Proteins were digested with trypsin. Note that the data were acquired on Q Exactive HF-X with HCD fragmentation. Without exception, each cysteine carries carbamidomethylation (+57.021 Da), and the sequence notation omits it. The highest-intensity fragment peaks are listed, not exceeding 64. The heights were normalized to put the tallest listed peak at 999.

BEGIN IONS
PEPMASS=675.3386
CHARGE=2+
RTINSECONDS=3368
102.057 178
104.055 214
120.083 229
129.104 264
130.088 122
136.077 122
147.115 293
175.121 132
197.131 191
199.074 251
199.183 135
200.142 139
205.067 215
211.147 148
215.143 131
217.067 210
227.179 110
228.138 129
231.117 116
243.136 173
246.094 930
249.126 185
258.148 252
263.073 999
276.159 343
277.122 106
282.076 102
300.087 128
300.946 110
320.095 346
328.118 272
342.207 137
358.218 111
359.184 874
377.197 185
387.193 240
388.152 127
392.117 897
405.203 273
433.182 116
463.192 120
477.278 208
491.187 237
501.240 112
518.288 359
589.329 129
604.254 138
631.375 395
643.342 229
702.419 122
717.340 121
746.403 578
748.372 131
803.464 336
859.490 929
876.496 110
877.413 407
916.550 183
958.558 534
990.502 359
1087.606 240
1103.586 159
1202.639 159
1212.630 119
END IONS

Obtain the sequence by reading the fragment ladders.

In neutral form, the 2+ precursor at m/z 675.3386 has a mass of 1348.663 Da.

y ions in order from the C-terminus, measured from water plus a proton (19.018):
y1 147.115: +128.097 = K
y2 276.159: +129.044 = E
y3 405.203: +129.044 = E
y4 518.288: +113.085 = L/I
y5 631.375: +113.087 = L/I
y6 746.403: +115.028 = D
y7 859.490: +113.087 = L/I
y8 958.558: +99.068 = V
y9 1087.606: +129.048 = E
y10 1202.639: +115.033 = D
End of the y ladder to MH+: 147.03 = M(+15.99)

b ladder from the N-terminus, baseline proton = 1.007:
b2 263.073: +262.066 = maybe D + M(+15.99), or M + M; order not shown
b3 392.117: +129.044 = E
b4 491.187: +99.070 = V

This spectrum was matched to M(ox)DEVLDLLEEK, which has a computed mass of 1348.643 Da. Note that the steps do not separate L from I.

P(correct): 99%
Peaks accounted for:
m/z 263.07: b2
m/z 859.49: y7
m/z 392.12: b3
m/z 746.40: y6
m/z 958.56: y8
m/z 631.38: y5
m/z 518.29: y4
m/z 276.16: y2
m/z 147.12: y1
m/z 405.20: y3
m/z 328.12: b3-CH4SO
m/z 129.10: y1-H2O
m/z 258.15: y2-H2O
m/z 199.07: b2-CH4SO
m/z 1087.61: y9
m/z 387.19: y3-H2O
m/z 491.19: b4
m/z 643.34: parent-CH4SO^2+
m/z 104.06: immonium M
m/z 102.06: immonium E
m/z 243.14: internal LE
m/z 1202.64: y10
m/z 342.21: internal EVL
m/z 199.18: internal LL-CO
m/z 215.14: internal LE-CO
m/z 130.09: y1-NH3
m/z 463.19: a4
m/z 227.18: internal LL